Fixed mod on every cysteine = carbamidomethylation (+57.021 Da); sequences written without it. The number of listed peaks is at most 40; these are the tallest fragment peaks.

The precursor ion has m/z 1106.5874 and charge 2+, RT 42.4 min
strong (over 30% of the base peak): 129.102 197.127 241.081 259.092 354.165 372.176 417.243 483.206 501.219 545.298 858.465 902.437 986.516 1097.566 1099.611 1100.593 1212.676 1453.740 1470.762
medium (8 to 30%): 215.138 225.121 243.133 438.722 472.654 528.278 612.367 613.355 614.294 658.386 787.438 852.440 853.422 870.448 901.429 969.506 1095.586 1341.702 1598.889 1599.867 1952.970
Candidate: EIEELKQ(+0.98)ELIQAEIQNGVK - 65%; alternatively EIEELKQELIQAEIQNGVK with an M+1 precursor - 25%; alternatively EIEELKQELIQ(+0.98)AEIQNGVK - 5%
From protein: Aminoacyl tRNA synthase complex-interacting multifunctional protein 1 (AIMP1, Q12904)
Neutral mass: 2211.160 Da
Peak identities, taking the likeliest candidate:
y4	417.243
y5	545.298
y6	658.386
y7	787.438
y8	858.465
y9	986.516
y10	1099.611
y11	1212.676
y13	1470.762
y14	1598.889
b2	243.133
b3	372.176
b4	501.219
b5	614.294
y1-H2O	129.102
y5-NH3	528.278
y9-NH3	969.506
y13-NH3	1453.740
b2-H2O	225.121
b3-H2O	354.165
b4-H2O	483.206
b7-H2O	853.422
a2	215.138
parent-H2O^2+	1097.566
internal-EE-H2O	241.081
internal-EE	259.092

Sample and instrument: Taxon: Homo sapiens. Proteins were subjected to digestion with trypsin. The fragments were produced by HCD.